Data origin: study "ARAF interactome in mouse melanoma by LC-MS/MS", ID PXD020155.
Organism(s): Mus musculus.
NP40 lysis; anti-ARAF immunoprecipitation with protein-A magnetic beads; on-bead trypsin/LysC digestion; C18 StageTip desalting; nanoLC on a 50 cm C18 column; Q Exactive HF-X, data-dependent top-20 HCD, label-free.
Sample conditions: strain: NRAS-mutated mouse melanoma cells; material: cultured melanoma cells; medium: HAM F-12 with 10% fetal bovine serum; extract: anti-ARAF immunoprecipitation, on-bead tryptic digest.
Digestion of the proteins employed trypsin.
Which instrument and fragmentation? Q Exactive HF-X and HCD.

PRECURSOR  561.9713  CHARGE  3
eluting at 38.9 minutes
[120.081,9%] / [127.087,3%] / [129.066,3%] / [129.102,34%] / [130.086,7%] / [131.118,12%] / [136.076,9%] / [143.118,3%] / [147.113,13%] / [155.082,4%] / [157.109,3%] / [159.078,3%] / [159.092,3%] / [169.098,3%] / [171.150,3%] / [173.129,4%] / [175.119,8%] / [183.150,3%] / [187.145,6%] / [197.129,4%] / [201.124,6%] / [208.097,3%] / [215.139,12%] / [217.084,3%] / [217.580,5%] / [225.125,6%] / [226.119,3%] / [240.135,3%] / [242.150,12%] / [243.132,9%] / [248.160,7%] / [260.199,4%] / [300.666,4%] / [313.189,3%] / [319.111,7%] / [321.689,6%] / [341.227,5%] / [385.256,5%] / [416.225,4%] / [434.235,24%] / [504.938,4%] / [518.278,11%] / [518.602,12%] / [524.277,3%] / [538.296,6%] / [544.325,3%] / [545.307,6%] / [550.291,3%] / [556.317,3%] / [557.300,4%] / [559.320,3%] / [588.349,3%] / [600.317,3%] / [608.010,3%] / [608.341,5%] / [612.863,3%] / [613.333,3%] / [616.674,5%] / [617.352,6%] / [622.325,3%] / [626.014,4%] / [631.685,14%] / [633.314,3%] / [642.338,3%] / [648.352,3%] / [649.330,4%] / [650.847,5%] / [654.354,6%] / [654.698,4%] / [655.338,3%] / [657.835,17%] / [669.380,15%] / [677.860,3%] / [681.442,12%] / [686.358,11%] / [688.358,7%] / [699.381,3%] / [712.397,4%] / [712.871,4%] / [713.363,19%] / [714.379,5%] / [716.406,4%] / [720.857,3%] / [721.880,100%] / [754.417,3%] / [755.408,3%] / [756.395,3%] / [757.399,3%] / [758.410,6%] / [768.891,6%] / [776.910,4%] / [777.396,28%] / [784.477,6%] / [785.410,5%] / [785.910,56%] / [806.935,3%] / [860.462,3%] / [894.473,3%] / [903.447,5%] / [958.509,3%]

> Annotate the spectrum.
* 147.11 = y1
* 617.35 = y4
* 754.42 = y5
* 958.51 = y7
* 650.85 = y9++
* 686.36 = y10++
* 721.88 = y11++
* 785.91 = y12++
* 524.28 = y12+++
* 242.15 = b2
* 313.19 = b3
* 129.10 = y1-H2O
* 130.09 = y1-NH3
* 600.32 = y4-NH3
* 300.67 = y4-NH3++
* 642.34 = y9-NH3++
* 677.86 = y10-NH3++
* 713.36 = y11-NH3++
* 777.40 = y12-NH3++
* 225.13 = b2-NH3
* 120.08 = immonium F
* 159.09 = immonium W

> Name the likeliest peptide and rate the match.
IQAAWRGFHWRQK
Est. probability: 0.99